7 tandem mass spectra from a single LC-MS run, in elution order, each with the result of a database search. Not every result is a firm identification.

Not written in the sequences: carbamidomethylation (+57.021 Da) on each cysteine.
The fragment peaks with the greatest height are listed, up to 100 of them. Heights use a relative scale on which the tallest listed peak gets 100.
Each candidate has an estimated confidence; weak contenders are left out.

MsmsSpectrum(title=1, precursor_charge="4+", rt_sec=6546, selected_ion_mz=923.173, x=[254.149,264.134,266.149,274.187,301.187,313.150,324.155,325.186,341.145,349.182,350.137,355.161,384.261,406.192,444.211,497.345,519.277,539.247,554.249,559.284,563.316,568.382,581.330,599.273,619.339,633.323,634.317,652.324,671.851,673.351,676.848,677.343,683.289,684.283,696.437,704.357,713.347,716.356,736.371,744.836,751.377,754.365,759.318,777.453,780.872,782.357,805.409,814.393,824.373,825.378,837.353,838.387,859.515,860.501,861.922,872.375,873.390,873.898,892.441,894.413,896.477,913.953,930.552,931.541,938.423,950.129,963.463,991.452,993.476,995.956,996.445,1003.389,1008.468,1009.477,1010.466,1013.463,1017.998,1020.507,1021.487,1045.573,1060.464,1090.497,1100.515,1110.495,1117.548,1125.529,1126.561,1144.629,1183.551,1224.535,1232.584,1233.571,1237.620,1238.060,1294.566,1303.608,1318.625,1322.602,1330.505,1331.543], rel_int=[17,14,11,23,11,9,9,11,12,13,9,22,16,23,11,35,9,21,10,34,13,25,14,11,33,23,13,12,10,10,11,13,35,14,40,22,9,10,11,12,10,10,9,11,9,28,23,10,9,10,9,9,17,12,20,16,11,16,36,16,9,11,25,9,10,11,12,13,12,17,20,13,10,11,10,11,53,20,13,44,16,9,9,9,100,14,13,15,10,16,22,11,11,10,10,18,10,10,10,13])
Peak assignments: {"b3-17": 254.15, "int(PGAS)": 313.15, "int(ADPG)": 341.15, "int(YAD)": 350.14, "b4": 384.26, "y4": 406.19, "int(ADEK)": 444.21, "b5": 497.35, "y5": 519.28, "y12^2+": 559.28, "b6": 568.38, "y6": 633.32, "b13-98^2+": 671.85, "b7": 696.44, "y7": 704.36, "y15^2+": 716.36, "b14-98^2+": 736.37, "y16^2+": 780.87, "y8": 805.41, "y17^2+": 838.39, "b8": 859.52, "y18^2+": 873.90, "y9": 892.44, "b9": 930.55, "y19^2+": 938.42, "y10": 963.46, "y20^2+": 995.96, "y11": 1020.51, "b10": 1045.57, "y21^2+": 1060.46, "y12-17": 1100.52, "y12": 1117.55, "b11": 1144.63, "y13": 1232.58, "y14": 1303.61}
Peptide: KAALLAQYADVT[Phospho]DEEDEADEKADPGASTANIGSDK as its M+1 isotope
How sure: confident
Other contenders: none in contention
Calculated mass: 3687.6313 Da
Matched intensity: 45%
Bonds covered: 26 of 34
Source protein: Coiled-coil domain-containing protein 43 (Ccdc43, Q5BK07)
Location: 126-160
Observed mass: 3688.663 Da (M+1 peak)

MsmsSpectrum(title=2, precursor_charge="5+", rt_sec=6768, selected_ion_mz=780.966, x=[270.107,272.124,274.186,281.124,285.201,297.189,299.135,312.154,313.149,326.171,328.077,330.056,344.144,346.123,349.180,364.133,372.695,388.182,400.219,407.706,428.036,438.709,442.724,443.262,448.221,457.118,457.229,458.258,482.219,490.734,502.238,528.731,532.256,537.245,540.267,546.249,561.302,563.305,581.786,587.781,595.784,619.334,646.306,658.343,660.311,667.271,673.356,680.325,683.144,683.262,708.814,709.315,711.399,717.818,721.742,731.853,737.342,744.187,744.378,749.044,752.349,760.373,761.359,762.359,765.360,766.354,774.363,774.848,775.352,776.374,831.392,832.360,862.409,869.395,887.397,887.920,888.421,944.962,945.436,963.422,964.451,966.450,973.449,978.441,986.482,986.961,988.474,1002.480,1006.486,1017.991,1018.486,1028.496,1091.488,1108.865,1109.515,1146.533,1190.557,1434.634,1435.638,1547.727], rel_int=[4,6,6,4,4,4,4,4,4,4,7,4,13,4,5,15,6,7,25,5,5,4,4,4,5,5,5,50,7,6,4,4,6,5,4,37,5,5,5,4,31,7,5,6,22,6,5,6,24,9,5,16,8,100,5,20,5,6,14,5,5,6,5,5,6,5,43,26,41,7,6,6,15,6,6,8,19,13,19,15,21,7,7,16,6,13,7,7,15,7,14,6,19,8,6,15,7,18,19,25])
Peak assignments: nothing assigned
Peptide: no reliable match
Observed mass: 3899.794 Da

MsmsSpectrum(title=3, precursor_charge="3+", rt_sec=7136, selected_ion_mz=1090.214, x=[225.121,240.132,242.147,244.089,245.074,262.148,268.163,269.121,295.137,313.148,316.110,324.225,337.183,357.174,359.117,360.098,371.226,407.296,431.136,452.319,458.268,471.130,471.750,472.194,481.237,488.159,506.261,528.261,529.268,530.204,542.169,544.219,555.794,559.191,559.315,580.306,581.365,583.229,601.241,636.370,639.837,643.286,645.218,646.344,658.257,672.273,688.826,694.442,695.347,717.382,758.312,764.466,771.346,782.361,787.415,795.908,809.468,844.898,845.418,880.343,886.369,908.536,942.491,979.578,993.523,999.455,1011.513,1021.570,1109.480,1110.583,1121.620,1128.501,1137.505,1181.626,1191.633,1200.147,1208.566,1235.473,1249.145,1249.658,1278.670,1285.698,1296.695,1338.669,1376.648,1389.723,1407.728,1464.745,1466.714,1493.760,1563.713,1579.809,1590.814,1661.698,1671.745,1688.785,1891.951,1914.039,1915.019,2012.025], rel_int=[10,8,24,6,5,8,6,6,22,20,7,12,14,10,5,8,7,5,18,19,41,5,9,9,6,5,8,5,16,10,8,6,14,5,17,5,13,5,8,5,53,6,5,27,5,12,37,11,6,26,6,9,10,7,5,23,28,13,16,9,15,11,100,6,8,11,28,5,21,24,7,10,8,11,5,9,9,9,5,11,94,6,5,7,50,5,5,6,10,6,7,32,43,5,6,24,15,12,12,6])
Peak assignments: {"b2-17": 225.12, "b2": 242.15, "int(QD)": 244.09, "int(DE)": 245.07, "y2": 262.15, "int(PAV)": 268.16, "int(PSQ-18)": 295.14, "int(PSQ)": 313.15, "int(DEA)": 316.11, "int(PLL)": 324.23, "b3": 357.17, "int(QDD)": 359.12, "int(DDE)": 360.10, "int(IEK)": 371.23, "int(DDEA)": 431.14, "int(KPLL)": 452.32, "y4": 458.27, "y9^2+": 471.75, "int(PSQPA)": 481.24, "int(QDDE)": 488.16, "y10-98^2+": 506.26, "y11-98^2+": 555.79, "y5": 559.32, "int(PSQPAV)": 580.31, "b5-18": 583.23, "b5": 601.24, "int(PLLPSQ)": 636.37, "y13-98^2+": 639.84, "y6": 646.34, "b6": 672.27, "y13^2+": 688.83, "y7": 717.38, "b7": 771.35, "y16-98^2+": 795.91, "y16^2+": 844.90, "b8": 886.37, "y9": 942.49, "b9": 999.46, "y10-98": 1011.51, "y20-98^2+": 1021.57, "y10": 1109.48, "y11-98": 1110.58, "b10": 1128.50, "y12-98": 1181.63, "y23-98^2+": 1200.15, "y11": 1208.57, "y13-98": 1278.67, "y13": 1376.65, "y28-98^2+": 1464.75, "b13": 1466.71, "y15-98": 1493.76, "b14": 1579.81, "y16-98": 1590.81, "y16-17": 1671.75, "y16": 1688.79, "b17": 1891.95, "y19-98": 1914.04}
Peptide: LQDDEAVDIEKPLLPSQPAVS[Phospho]PQASTPVSR as its M+1 isotope
How sure: confident
Other contenders: none in contention
Calculated mass: 3266.6072 Da
Matched intensity: 75%
Bonds covered: 19 of 29
Source protein: TP53-binding protein 1 (Tp53bp1, F1M842)
Location: 411-440
Observed mass: 3267.620 Da (M+1 peak)

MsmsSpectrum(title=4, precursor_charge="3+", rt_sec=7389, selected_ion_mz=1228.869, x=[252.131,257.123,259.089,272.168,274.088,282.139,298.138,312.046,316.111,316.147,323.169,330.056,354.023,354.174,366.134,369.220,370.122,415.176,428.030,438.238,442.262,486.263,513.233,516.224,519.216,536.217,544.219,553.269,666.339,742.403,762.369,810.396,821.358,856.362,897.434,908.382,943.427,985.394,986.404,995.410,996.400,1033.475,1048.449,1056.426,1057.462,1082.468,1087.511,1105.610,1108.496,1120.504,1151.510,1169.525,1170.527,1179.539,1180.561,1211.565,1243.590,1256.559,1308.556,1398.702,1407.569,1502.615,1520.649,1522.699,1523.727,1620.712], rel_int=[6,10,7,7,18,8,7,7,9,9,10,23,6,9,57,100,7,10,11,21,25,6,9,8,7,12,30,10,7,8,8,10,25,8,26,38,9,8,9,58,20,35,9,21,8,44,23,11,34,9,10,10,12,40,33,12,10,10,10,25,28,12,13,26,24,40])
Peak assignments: {"int(EE)": 259.09, "y2": 272.17, "int(SLD-18)": 298.14, "int(GEE)": 316.11, "int(SLD)": 316.15, "y3": 369.22, "int(PTTD)": 415.18, "y4-98": 438.24, "y4": 536.22, "int(PTTDE)": 544.22, "y5-98": 553.27, "y6-98": 666.34, "y8-98": 810.40, "y9-98": 897.43, "y8": 908.38, "y9": 995.41, "y20-98^2+": 1033.48, "y20^2+": 1082.47, "y10": 1108.50, "y11": 1179.54, "y23-18^2+": 1243.59, "y12": 1308.56, "b15": 1407.57, "b16-18": 1502.62, "b16": 1520.65, "y15": 1620.71}
Peptide: MSSASSGEEADAGNLLPTTDEPSQEALSGSLDS[Phospho]PPR as its M+1 isotope
How sure: probable
Other contenders: none in contention
Calculated mass: 3682.5829 Da
Matched intensity: 53%
Bonds covered: 11 of 35
Source protein: Phosphatase and actin regulator 3 (Phactr3, Q6RFY2)
Location: 142-177
Observed mass: 3683.585 Da (M+1 peak)

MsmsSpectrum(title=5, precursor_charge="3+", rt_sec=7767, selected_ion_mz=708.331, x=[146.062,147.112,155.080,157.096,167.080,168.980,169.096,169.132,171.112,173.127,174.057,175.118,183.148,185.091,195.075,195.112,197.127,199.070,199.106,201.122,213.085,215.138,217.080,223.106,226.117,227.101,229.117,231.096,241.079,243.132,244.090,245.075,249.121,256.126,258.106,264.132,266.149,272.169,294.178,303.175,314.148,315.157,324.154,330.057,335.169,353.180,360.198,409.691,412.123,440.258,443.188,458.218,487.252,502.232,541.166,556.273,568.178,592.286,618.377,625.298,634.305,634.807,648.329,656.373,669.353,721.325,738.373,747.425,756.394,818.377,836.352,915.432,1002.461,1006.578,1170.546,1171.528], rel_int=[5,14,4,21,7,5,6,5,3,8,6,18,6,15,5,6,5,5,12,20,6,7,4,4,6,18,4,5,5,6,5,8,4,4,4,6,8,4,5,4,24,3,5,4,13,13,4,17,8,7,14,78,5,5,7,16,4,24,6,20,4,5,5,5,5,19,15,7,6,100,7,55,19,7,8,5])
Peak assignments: {"int(SP-28)": 157.10, "b2-98": 167.08, "int(PA)": 169.10, "int(IS-28)": 173.13, "y1": 175.12, "int(SP)": 185.09, "int(PP)": 195.11, "int(PE-28)": 199.11, "int(IS)": 201.12, "int(EI-28)": 215.14, "int(PE)": 227.10, "int(EI)": 243.13, "int(PAS)": 256.13, "int(PPA)": 266.15, "y2": 303.18, "b3-98": 314.15, "int(PPE)": 324.15, "int(SPPA)": 353.18, "y3": 360.20, "y7^2+": 409.69, "b3": 412.12, "b4-98": 443.19, "y8^2+": 458.22, "int(PFEI)": 487.25, "b4": 541.17, "b5-98": 556.27, "y5": 592.29, "y12-18^2+": 625.30, "y12^2+": 634.31, "y12^2+ M+1": 634.81, "b6-98": 669.35, "y6": 721.33, "b7-98": 756.39, "y7": 818.38, "b7-18": 836.35, "y8": 915.43, "y9": 1002.46, "y11": 1170.55}
Peptide: S[Phospho]PFEIISPPASPPEMTGQR as its M+2 isotope
How sure: confident
Other contenders: none in contention
Calculated mass: 2119.9650 Da
Matched intensity: 74%
Bonds covered: 12 of 18
Observed mass: 2121.971 Da (M+2 peak)

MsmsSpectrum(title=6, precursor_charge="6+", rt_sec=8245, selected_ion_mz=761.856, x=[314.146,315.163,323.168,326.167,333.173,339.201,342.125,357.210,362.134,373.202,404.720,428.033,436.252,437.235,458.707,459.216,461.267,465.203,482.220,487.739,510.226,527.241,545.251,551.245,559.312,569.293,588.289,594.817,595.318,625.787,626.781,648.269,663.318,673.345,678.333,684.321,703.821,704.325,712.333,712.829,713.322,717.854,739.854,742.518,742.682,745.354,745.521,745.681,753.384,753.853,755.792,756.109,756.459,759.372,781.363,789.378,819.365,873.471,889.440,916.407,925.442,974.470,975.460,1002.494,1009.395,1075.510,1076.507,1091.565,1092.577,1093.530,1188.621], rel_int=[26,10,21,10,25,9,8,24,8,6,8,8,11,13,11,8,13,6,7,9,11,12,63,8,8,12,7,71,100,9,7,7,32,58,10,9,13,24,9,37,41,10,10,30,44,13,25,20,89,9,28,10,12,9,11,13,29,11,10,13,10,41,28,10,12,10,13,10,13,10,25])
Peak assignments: {"y3-18": 315.16, "y3": 333.17, "b3-18": 339.20, "b3": 357.21, "y8^2+": 437.24, "y5-18": 527.24, "y5": 545.25, "b10^2+": 559.31, "y6": 673.35, "y13^2+": 717.85, "precursor-98^6+": 745.35, "precursor-98^6+ M+1": 745.52, "y9": 1002.49}
Peptide: EKVAKPDLVHQEAVDKEESY[Phospho]ESSGEHESLTMESLKPDEGK as its M+1 isotope
How sure: unlikely
Other contenders: EKVAKPDLVHQEAVDKEES[Phospho]YESSGEHESLTMESLKPDEGK as its M+1 isotope (unlikely); EKVAKPDLVHQEAVDKEESYES[Phospho]SGEHESLTMESLKPDEGK as its M+1 isotope (unlikely); EKVAKPDLVHQEAVDKEESYESS[Phospho]GEHESLTMESLKPDEGK as its M+1 isotope (unlikely)
The doubt is over which residue is modified.
Observed mass: 4565.092 Da (M+1 peak)

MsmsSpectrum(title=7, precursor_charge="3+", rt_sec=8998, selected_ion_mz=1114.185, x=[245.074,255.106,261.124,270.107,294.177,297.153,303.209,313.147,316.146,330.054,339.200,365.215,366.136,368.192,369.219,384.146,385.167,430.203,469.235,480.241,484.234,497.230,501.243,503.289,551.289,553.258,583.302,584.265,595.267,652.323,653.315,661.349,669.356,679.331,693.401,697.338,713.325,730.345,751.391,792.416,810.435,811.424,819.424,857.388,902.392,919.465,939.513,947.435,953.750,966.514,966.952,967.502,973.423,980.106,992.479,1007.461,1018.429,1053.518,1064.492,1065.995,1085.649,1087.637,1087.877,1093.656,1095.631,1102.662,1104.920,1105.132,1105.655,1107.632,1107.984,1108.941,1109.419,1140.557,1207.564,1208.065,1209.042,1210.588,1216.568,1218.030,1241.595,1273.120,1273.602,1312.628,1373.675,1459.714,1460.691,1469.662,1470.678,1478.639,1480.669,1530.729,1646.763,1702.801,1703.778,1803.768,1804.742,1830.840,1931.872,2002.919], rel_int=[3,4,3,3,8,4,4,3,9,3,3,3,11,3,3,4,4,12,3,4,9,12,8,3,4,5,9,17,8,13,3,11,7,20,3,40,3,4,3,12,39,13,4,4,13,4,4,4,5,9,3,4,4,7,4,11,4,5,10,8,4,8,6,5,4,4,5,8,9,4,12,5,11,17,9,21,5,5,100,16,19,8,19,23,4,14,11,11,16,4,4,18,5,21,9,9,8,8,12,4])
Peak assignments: {"b4-18": 297.15, "y2": 303.21, "b5-18": 368.19, "int(PGFQ)": 430.20, "b6-18": 497.23, "int(PGFQA)": 501.24, "y4": 503.29, "b7-98": 584.27, "y6": 661.35, "b8-98": 697.34, "y14^2+": 730.35, "b9-98": 810.44, "y8": 819.42, "y9": 966.51, "y10": 1053.52, "y21^2+": 1066.00, "y11": 1140.56, "y24-18^2+": 1207.56, "y24-17^2+": 1208.07, "y24^2+": 1216.57, "y12": 1241.60, "y25^2+": 1273.12, "y13": 1312.63, "y14": 1459.71, "y15": 1530.73, "y17": 1702.80, "y18": 1830.84, "y19": 1931.87, "y20": 2002.92}
Peptide: LGGSAES[Phospho]LIPGFQATQGDAFATSSFSAGTAEKR as its M+1 isotope
How sure: possible
Other contenders: LGGS[Phospho]AESLIPGFQATQGDAFATSSFSAGTAEKR as its M+1 isotope (possible)
The doubt is over which residue is modified.
Observed mass: 3339.533 Da (M+1 peak)

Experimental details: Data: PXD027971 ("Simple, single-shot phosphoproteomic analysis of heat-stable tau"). Species listed for the study: Macaca mulatta and Rattus norvegicus. Digestion enzyme: trypsin. Spectra from Q Exactive.